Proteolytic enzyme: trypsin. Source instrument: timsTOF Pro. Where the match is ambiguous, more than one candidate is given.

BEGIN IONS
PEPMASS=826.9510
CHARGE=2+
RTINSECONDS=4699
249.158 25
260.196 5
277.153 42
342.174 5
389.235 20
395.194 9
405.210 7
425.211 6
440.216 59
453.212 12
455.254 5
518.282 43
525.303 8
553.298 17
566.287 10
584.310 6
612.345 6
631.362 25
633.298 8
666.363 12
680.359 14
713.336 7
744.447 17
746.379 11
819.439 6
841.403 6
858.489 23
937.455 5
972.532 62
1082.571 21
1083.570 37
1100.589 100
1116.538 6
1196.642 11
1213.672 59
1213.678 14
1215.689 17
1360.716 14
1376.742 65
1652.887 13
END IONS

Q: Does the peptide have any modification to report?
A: No modification to report.

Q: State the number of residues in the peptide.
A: Length: 13 residues.

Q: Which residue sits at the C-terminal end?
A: Lysine (K)

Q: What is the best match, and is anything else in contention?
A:
* YLYLQNNLIEEIK [99%]

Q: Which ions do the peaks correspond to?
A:
- y2 +IK, 260.196
- y3 +E, 389.235
- y4 +E, 518.282
- y5 +I, 631.362
- y6 +L, 744.447
- y7 +N, 858.489
- y8 +N, 972.532
- y9 +Q, 1100.589
- y10 +L, 1213.678
- y11 +Y, 1376.742
- b2 +YL, 277.153
- b3 +Y, 440.216
- b4 +L, 553.298
- y9-H2O, 1082.571
- y9-NH3, 1083.570
- y10-NH3, 1196.642
- y11-NH3++, 680.359
- a2, 249.158
- a4, 525.303
- precursor, 1652.887
- NNL internal, 342.174
- YLQ internal, 405.210

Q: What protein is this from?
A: Lumican (lum, A0A8C1QZS9, Cyprinus carpio), residues 74 to 86; number of other genes with the same peptide: 9.

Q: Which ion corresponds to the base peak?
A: For m/z 1100.589, the assignment is y9: the last 9 residues (QNNLIEEIK), charge 1+.

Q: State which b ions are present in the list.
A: b2, b3 and b4.